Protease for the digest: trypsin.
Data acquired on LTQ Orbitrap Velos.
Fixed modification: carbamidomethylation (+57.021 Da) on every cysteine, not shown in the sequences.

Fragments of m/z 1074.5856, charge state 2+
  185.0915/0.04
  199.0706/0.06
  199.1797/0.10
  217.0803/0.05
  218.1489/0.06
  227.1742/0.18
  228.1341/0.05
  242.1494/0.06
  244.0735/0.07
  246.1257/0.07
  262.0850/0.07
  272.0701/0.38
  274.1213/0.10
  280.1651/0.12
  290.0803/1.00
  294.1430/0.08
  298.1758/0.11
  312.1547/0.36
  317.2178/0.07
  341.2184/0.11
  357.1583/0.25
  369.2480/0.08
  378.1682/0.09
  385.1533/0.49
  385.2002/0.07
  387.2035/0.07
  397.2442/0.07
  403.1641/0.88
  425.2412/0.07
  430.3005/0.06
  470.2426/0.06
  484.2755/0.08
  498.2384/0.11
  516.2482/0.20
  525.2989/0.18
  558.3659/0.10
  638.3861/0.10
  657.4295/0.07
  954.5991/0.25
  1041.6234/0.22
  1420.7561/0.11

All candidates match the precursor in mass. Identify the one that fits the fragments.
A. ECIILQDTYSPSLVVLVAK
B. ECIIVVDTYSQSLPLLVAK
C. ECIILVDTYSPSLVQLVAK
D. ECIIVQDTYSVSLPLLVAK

C. The b and y ion matches total 6 for A, 6 for B, 11 for C and 6 for D.

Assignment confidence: 99%
Labelled peaks: 290.08 is b2; 403.16 is b3; 385.15 is b3-H2O; 272.07 is b2-H2O; 954.60 is y9; 1041.62 is y10; 516.25 is b4; 525.30 is int(PSLVQ); 227.17 is int(II); 280.17 is int(PSL-H2O); 498.24 is b4-H2O; 341.22 is int(LVQ); 298.18 is int(PSL); 1420.76 is y13; 638.39 is int(PSLVQL); 199.18 is int(II-CO); 558.37 is y5; 274.12 is int(CI); 397.24 is int(PSLV); 387.20 is int(CII); 317.22 is y3; 246.13 is int(CI-CO); 262.09 is a2; 657.43 is y6; 430.30 is y4; 218.15 is y2; 242.15 is int(QL); 199.07 is int(DT-H2O); 228.13 is int(VQ); 217.08 is int(DT); 185.09 is int(SP)